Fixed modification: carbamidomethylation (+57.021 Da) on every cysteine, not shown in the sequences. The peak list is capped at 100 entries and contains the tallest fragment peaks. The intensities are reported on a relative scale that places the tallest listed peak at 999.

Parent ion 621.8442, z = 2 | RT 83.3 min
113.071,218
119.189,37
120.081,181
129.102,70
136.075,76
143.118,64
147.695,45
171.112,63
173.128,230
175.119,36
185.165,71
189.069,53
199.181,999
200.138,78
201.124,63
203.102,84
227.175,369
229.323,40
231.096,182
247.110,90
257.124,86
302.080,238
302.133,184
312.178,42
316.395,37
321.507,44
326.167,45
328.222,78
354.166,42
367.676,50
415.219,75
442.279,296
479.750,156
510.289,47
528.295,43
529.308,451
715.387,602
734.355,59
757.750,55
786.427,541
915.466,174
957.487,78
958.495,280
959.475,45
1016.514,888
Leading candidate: IITEAWSPLGR
Posterior probability: 0.99
Modifications: none
Theoretical neutral mass: 1241.6768 Da
Cleavages seen: 7 of 10
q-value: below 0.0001
Precursor neutral mass: 1241.674 Da
Stretches of unproven order: P8-G10
Ion assignments:
internal LG-CO: 143.118
internal LG: 171.112
y1: 175.119
a2: 199.181
internal TE-CO: 203.102
b2: 227.175
internal TE: 231.096
internal TEA: 302.133
b3: 328.222
internal ITEA: 415.219
y4: 442.279
b5-H2O: 510.289
y5: 529.308
y6: 715.387
y7: 786.427
y8: 915.466
y9: 1016.514

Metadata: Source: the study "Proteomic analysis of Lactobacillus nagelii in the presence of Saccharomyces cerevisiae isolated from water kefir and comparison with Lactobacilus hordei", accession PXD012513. Conditions of this sample: organism: Liquorilactobacillus hordei; strain: TMW 1.1822; material: whole culture cells; treatment: none (single culture); time: 10 hour; medium: water kefir medium. Protease for the digest: trypsin. Acquisition: HCD on Q Exactive HF.